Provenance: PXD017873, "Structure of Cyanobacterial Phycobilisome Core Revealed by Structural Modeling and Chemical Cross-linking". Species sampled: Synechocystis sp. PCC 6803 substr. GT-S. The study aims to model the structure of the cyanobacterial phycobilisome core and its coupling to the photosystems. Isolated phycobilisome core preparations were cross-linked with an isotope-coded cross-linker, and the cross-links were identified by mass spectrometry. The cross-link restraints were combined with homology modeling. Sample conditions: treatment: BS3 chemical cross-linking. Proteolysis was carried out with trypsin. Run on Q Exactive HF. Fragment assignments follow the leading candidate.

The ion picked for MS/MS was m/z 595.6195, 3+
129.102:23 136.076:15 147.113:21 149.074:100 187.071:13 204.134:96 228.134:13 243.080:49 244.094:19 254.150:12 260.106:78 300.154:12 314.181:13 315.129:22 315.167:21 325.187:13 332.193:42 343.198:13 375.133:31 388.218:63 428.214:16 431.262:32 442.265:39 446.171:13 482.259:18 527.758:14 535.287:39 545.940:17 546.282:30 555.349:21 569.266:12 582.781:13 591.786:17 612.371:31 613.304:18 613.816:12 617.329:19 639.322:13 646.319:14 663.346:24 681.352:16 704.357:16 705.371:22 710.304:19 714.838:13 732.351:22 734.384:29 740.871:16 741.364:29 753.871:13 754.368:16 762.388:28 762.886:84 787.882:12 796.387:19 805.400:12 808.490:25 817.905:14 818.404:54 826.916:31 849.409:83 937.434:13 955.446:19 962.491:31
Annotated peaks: none made
Shortlist: no peptide assigned